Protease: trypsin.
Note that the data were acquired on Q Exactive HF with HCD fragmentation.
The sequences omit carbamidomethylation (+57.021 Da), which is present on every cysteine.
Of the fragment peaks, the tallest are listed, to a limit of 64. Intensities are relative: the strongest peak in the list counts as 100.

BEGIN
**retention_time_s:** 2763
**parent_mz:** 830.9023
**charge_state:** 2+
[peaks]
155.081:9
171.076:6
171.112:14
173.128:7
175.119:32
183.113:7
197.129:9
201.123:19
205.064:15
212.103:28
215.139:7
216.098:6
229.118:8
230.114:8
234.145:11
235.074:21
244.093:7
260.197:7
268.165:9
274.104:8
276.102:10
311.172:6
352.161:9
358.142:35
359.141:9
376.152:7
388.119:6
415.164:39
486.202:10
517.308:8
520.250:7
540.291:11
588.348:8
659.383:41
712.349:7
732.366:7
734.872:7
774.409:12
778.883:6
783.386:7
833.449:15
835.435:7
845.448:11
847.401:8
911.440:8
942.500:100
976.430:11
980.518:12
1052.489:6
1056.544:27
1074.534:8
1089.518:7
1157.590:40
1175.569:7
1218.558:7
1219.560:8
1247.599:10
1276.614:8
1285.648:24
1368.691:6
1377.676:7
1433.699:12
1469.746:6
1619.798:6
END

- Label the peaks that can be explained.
  175.119 -> y1 | 197.129 -> internal TI-H2O | 201.123 -> a2 | 205.064 -> internal M[Oxidation]G | 212.103 -> internal NP | 215.139 -> internal TI | 216.098 -> internal TN | 229.118 -> b2 | 230.114 -> internal GAT | 276.102 -> internal M[Oxidation]GA | 358.142 -> b3-H2O | 376.152 -> b3 | 415.164 -> b4-H2O | 486.202 -> b5-H2O | 517.308 -> y5 | 588.348 -> y6 | 659.383 -> y7 | 774.409 -> y8 | 845.448 -> y9 | 942.500 -> y10 | 1056.544 -> y11 | 1157.590 -> y12 | 1285.648 -> y14 | 1368.691 -> y15-CH4SO

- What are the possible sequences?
  EVM[Oxidation]GATNPADAAAGTIR, very high, 99%